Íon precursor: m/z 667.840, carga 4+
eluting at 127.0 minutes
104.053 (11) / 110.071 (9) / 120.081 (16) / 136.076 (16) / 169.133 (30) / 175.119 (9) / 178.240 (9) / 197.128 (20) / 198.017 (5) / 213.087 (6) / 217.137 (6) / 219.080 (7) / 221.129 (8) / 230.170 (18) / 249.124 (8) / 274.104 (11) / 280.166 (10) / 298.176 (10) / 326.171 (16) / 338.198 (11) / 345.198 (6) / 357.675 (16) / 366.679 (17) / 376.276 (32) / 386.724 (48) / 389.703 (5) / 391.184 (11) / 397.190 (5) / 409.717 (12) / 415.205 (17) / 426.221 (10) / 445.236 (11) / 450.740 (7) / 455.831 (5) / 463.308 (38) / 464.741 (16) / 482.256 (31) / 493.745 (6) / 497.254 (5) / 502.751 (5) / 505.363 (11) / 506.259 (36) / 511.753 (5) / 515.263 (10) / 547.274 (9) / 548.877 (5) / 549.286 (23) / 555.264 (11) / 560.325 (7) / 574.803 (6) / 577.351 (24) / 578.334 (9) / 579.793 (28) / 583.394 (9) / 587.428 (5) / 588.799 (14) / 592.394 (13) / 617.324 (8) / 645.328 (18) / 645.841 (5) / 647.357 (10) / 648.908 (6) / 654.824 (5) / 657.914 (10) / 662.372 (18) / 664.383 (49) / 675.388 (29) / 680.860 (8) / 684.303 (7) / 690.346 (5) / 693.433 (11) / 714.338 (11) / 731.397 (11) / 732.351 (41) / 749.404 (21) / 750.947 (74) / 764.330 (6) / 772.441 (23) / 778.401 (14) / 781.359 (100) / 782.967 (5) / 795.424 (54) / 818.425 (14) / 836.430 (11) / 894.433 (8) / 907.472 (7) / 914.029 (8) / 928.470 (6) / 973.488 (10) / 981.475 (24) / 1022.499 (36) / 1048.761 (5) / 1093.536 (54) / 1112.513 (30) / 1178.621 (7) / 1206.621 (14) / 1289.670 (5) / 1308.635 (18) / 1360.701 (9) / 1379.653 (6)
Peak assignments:
imm M	104.05
imm H	110.07
imm F	120.08
imm Y	136.08
y1	175.12
tag ion	230.17
int PVT-H2O	280.17
int PVT	298.18
b1	345.20
b4-H2O++	357.68
b4++	366.68
y6++	391.18
b5++	415.21
y3	426.22
b6++	464.74
b2	482.26
b7-H2O++	506.26
b7++	515.26
y14+++	547.27
y4	555.26
b8-H2O++	579.79
b8++	588.80
a3	617.32
b3	645.33
y11++	654.82
b10++	680.86
y5	684.30
y12++	690.35
b4-H2O	714.34
b4	732.35
y6-NH3	764.33
y6	781.36
y7	894.43
b6	928.47
y8	981.48
y9	1112.51
b9	1289.67
y11	1308.64
b10	1360.70
Proposed sequence: (tmt)-DHYSPVTFLAPVMSLPEEHNR
Certainty: confident
Also possible: nothing close
Modifications: a TMT 6/10/11-plex tag on the N-terminus
Molecular formula: C117[13C]4H183N30[15N]O35S
Theoretical neutral mass: 2667.3318 Da
Explained intensity: 40%
Backbone bonds with an ion: 18 of 20
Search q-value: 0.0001
From protein: Lipopolysaccharide-binding protein (LBP, A0ABI8A2Q5)
Species: Felis catus

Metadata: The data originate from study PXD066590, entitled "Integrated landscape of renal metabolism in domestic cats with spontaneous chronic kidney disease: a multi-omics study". Sample origin: Felis catus. The sample: material: kidney medulla. Proteins were cut into peptides with trypsin. Data acquired on Orbitrap Fusion Lumos.